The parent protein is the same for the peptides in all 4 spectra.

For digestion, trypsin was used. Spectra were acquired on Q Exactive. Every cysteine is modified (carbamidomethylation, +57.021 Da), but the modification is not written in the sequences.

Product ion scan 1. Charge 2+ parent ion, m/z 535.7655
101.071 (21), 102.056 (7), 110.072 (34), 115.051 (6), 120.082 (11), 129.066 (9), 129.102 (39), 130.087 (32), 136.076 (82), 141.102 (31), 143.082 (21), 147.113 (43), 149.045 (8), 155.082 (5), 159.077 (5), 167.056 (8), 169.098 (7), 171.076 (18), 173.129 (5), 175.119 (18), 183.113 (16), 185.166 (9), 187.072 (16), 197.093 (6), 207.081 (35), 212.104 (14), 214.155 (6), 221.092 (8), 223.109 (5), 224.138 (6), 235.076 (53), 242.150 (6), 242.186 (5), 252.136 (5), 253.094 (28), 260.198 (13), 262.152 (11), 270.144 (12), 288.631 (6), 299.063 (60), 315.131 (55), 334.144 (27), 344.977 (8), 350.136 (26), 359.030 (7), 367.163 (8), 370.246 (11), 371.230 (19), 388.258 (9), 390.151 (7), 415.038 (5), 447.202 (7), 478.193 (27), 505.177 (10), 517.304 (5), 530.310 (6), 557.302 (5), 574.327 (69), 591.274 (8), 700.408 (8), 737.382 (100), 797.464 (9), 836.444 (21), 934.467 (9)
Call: M(ox)SVYGEQLK
Posterior probability: 0.99
Alternative assignments: n/a
What each peak is:
147.113,y1 +K
260.198,y2 +L
388.258,y3 +Q
517.304,y4 +E
574.327,y5 +G
737.382,y6 +Y
836.444,y7 +V
235.076,b2 +M(ox)S
334.144,b3 +V
129.102,y1-H2O
130.087,y1-NH3
242.186,y2-H2O
370.246,y3-H2O
371.230,y3-NH3
557.302,y5-NH3
171.076,b2-CH4SO
270.144,b3-CH4SO
207.081,a2
159.077,int GE-CO
187.072,int GE
214.155,int QL-CO
221.092,int YG
242.150,int QL
315.131,int GEQ
350.136,int YGE
478.193,int YGEQ
101.071,imm. Q
102.056,imm. E
136.076,imm. Y

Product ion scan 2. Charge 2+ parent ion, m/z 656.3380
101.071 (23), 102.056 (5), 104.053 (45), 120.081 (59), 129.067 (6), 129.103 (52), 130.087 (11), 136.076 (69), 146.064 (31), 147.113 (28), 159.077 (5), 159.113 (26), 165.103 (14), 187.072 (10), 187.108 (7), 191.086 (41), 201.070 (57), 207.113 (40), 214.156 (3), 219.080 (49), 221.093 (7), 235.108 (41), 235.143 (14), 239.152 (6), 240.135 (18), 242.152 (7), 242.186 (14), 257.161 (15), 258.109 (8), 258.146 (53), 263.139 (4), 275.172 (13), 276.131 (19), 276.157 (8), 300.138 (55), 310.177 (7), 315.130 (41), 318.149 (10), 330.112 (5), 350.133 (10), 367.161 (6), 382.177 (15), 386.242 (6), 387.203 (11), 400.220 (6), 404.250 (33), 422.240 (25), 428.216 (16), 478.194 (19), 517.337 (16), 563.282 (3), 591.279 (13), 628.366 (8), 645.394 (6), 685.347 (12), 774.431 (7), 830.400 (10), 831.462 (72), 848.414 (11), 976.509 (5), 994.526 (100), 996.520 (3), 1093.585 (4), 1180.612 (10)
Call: MSVYGEQLKEK
Posterior probability: 0.99
Alternative assignments: n/a
What each peak is:
147.113,y1 +K
276.157,y2 +E
404.250,y3 +K
517.337,y4 +L
645.394,y5 +Q
774.431,y6 +E
831.462,y7 +G
994.526,y8 +Y
1093.585,y9 +V
1180.612,y10 +S
219.080,b2 +MS
318.149,b3 +V
129.103,y1-H2O
130.087,y1-NH3
258.146,y2-H2O
386.242,y3-H2O
628.366,y5-NH3
976.509,y8-H2O
201.070,b2-H2O
300.138,b3-H2O
191.086,a2
159.077,int GE-CO
159.113,int SV-CO
187.072,int GE
187.108,int SV
214.156,int QL-CO
221.093,int YG
235.143,int VY-CO
242.152,int QL
242.186,int LK
258.109,int EQ
263.139,int VY
315.130,int GEQ
350.133,int YGE
428.216,int GEQL
478.194,int YGEQ
101.071,imm. Q
102.056,imm. E
104.053,imm. M
136.076,imm. Y

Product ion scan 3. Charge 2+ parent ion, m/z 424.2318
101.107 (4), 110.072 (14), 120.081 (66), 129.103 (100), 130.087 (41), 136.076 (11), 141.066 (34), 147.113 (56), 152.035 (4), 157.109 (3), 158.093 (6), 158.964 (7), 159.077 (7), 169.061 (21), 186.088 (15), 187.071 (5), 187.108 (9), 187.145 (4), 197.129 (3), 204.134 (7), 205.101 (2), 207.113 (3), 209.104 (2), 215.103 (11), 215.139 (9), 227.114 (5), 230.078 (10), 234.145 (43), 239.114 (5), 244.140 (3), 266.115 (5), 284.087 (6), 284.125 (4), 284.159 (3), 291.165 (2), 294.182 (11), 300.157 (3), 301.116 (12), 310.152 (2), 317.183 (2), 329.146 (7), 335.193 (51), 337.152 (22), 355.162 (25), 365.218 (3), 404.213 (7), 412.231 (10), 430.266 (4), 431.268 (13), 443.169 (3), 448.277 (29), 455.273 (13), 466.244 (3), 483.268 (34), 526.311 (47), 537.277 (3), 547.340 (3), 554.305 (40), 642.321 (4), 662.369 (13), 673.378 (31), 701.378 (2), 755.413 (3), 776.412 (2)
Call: ANDVITSK
Posterior probability: 0.99
Alternative assignments: n/a
What each peak is:
147.113,y1 +K
234.145,y2 +S
335.193,y3 +T
448.277,y4 +I
547.340,y5 +V
662.369,y6 +D
776.412,y7 +N
186.088,b2 +AN
301.116,b3 +D
129.103,y1-H2O
130.087,y1-NH3
317.183,y3-H2O
430.266,y4-H2O
169.061,b2-NH3
284.087,b3-NH3
158.093,a2
329.146,int NDV
101.107,imm. K
Probable co-eluting peptide: RSPAAAFK/2 at m/z 424.24, with b2 244.140, y2 294.182, y3 365.218, b4 412.231, b5 483.268, b6 554.305, b7 701.378

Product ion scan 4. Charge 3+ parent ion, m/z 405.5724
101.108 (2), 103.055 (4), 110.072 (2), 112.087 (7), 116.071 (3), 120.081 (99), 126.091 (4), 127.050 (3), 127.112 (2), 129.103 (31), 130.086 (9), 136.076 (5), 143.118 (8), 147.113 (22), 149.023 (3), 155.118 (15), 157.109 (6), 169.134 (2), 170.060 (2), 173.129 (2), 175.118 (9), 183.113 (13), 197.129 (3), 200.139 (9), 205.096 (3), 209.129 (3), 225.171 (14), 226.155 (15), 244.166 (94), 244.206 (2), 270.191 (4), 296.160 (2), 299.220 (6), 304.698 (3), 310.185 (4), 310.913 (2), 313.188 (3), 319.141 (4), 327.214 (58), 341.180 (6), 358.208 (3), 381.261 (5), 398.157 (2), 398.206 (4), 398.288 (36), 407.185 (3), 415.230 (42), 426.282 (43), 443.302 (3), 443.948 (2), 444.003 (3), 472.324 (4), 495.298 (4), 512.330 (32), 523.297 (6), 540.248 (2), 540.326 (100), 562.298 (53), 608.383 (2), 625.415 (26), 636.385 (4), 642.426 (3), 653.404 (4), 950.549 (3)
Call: RLGVNIFGNPK
Posterior probability: 0.99
Alternative assignments: n/a
What each peak is:
147.113,y1 +K
244.166,y2 +P
358.208,y3 +N
415.230,y4 +G
562.298,y5 +F
270.191,b2 +RL
327.214,b3 +G
426.282,b4 +V
540.326,b5 +N
653.404,b6 +I
129.103,y1-H2O
130.086,y1-NH3
226.155,y2-H2O
341.180,y3-NH3
398.206,y4-NH3
310.185,b3-NH3
523.297,b5-NH3
636.385,b6-NH3
299.220,a3
398.288,a4
512.330,a5
625.415,a6
205.096,int FG
319.141,int FGN
101.108,imm. K
112.087,imm. R-NH3
120.081,imm. F

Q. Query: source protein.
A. Small ribosomal subunit protein uS4 (rpsD, A0A0B7GZT0, Treponema phagedenis).

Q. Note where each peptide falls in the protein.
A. RLGVNIFGNPK (13-23), MSVYGEQLK (47-55), MSVYGEQLKEK (47-57), ANDVITSK (138-145).

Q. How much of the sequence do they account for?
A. Sequence coverage: 30/204 residues, 15%.